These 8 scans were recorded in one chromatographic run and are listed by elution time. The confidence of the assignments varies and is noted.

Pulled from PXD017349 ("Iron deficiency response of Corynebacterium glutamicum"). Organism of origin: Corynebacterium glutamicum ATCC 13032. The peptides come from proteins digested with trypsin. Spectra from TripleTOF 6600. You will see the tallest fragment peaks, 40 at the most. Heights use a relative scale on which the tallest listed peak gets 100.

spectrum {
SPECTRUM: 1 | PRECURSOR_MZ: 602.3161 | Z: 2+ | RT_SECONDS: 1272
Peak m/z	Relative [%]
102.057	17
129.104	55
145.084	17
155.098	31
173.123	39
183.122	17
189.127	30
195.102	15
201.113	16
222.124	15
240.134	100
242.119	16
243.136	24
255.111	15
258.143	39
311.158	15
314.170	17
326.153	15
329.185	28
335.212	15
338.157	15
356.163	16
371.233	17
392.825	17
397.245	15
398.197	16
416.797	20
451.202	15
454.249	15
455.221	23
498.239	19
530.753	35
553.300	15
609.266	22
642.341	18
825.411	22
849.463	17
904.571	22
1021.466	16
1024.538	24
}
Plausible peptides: {"EKIEAAGGSATVA": "good, 90%"}
Measured neutral mass: 1202.618 Da
Peak identities:
* 102.057 = a1
* 189.127 = y2
* 240.134 = b2-H2O
* 258.143 = b2
* 314.170 = internal IEA
* 371.233 = b3
* 553.300 = b5-H2O
* 642.341 = b6
* 825.411 = b9-H2O

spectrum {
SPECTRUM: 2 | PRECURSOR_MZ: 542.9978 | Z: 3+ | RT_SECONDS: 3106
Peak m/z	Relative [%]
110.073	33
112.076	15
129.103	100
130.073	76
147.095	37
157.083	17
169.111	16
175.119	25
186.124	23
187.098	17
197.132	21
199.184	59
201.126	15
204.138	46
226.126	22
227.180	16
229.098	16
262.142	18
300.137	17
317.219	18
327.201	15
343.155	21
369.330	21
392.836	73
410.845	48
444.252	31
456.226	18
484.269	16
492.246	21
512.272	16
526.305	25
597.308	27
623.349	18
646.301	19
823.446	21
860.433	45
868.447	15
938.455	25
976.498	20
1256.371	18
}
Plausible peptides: {"SDKLIGLKENVIIGK": "tentative, 60%"}
Measured neutral mass: 1625.972 Da
Peak identities:
* 129.103 = y1-H2O
* 186.124 = y2-H2O
* 204.138 = y2
* 317.219 = y3
* 444.252 = b4
* 484.269 = b9-NH3++

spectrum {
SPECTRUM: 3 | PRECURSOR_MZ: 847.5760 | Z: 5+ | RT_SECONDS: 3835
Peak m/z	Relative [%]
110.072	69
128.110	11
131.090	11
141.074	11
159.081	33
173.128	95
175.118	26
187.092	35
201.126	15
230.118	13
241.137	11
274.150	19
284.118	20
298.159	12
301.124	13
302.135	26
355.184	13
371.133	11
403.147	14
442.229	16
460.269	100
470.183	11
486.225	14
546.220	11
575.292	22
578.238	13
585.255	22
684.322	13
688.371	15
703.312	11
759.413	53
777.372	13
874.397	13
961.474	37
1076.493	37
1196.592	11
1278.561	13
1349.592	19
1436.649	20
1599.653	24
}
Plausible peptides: {"TVTGEDVTQEELGGAHTHMATSGTSHYSASDDSDALDWVR": "good, 90%"}
Measured neutral mass: 4232.844 Da
Peak identities:
* 110.072 = Imm-H
* 173.128 = a2
* 175.118 = y1
* 201.126 = b2
* 403.147 = internal TGED
* 460.269 = y3
* 575.292 = y4
* 585.255 = b6-H2O
* 684.322 = b7-H2O
* 688.371 = y5
* 759.413 = y6
* 961.474 = y8
* 1076.493 = y9
* 1278.561 = y11
* 1349.592 = y12
* 1436.649 = y13

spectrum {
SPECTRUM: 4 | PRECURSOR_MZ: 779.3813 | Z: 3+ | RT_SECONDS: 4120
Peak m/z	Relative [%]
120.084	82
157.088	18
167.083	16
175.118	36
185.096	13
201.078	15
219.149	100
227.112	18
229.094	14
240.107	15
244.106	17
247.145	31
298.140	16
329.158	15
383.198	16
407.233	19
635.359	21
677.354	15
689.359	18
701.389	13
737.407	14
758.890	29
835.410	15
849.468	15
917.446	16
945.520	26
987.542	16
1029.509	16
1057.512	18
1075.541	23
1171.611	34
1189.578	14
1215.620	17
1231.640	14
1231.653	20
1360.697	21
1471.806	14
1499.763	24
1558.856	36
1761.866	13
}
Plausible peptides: {"FVAEGANMPSTPEAVEVFRER": "good, 90%"}
Measured neutral mass: 2335.122 Da
Peak identities:
* 175.118 = y1
* 219.149 = a2
* 247.145 = b2
* 298.140 = internal PEA
* 758.890 = y13++
* 987.542 = y8-H2O
* 1231.640 = y10
* 1761.866 = y15

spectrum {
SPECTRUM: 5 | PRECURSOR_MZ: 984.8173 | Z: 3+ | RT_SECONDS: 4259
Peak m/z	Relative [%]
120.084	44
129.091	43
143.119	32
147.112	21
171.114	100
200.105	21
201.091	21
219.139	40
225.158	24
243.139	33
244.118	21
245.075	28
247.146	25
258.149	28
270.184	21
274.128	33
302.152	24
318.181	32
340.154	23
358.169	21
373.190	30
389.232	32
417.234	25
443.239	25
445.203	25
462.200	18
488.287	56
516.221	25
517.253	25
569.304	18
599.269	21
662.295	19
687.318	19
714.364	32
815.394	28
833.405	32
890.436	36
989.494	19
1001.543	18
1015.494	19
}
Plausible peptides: {"VAVFAQGEKATEAEAAGADFVGTDELVEK": "tentative, 60%"}
Measured neutral mass: 2951.430 Da
Peak identities:
* 143.119 = a2
* 147.112 = y1
* 171.114 = b2
* 200.105 = internal AAG
* 258.149 = y2-H2O
* 270.184 = b3
* 318.181 = internal AVF
* 488.287 = b5
* 714.364 = y6-H2O
* 890.436 = y8
* 1001.543 = b10

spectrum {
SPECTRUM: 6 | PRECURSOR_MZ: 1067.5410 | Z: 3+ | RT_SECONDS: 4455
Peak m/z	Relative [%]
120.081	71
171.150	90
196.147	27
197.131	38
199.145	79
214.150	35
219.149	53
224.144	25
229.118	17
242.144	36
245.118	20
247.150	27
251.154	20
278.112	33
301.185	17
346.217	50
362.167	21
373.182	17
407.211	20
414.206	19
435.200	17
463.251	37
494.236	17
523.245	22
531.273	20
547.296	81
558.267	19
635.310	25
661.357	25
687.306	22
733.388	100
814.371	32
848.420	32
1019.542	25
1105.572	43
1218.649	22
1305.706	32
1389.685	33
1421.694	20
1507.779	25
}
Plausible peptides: {"VVFVENYNVSPAEHILPASDVSEQISTAGK": "tentative, 60%"}
Measured neutral mass: 3199.601 Da
Peak identities:
* 120.081 = Imm-F
* 171.150 = a2
* 199.145 = b2
* 346.217 = b3
* 435.200 = internal PAEH
* 463.251 = y5
* 1019.542 = y10
* 1389.685 = y14

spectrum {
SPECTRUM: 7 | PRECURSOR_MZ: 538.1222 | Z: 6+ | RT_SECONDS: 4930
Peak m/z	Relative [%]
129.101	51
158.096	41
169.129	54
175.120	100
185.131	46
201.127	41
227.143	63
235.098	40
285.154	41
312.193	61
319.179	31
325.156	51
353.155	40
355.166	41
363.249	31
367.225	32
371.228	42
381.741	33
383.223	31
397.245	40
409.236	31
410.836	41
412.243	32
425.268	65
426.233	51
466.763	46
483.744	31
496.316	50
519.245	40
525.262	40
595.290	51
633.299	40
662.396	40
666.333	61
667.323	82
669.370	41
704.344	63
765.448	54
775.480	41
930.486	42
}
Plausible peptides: {"GRAVGIDLGTTNSVVSVLEGGEPVVIANAEGSR": "tentative, 60%"}
Measured neutral mass: 3222.690 Da
Peak identities:
* 158.096 = y1-NH3
* 175.120 = y1
* 319.179 = y3
* 383.223 = b8-NH3++
* 633.299 = y6
* 669.370 = b7
* 704.344 = y7

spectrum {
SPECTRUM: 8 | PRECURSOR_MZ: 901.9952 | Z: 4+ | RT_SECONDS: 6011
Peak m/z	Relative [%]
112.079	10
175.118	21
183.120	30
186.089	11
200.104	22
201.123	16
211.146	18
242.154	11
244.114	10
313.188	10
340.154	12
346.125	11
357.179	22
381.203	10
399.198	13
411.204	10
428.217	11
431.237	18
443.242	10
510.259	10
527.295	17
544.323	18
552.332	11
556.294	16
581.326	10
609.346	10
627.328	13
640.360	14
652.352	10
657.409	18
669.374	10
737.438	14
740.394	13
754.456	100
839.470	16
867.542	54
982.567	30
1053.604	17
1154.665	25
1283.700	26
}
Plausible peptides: {"AQLQDIAVLTGGQVISEEVGLSLETADLPLLGQAR": "good, 90%"}
Measured neutral mass: 3603.952 Da
Peak identities:
* 175.118 = y1
* 186.089 = internal GQ
* 200.104 = b2
* 201.123 = internal IS
* 211.146 = internal LP
* 313.188 = b3
* 346.125 = internal SEE
* 357.179 = internal LQD
* 428.217 = internal QDIA
* 431.237 = y4
* 527.295 = y5-NH3
* 544.323 = y5
* 657.409 = y6
* 737.438 = y7-NH3
* 740.394 = b7
* 754.456 = y7
* 839.470 = b8
* 867.542 = y8
* 982.567 = y9
* 1053.604 = b10
* 1154.665 = y11
* 1283.700 = y12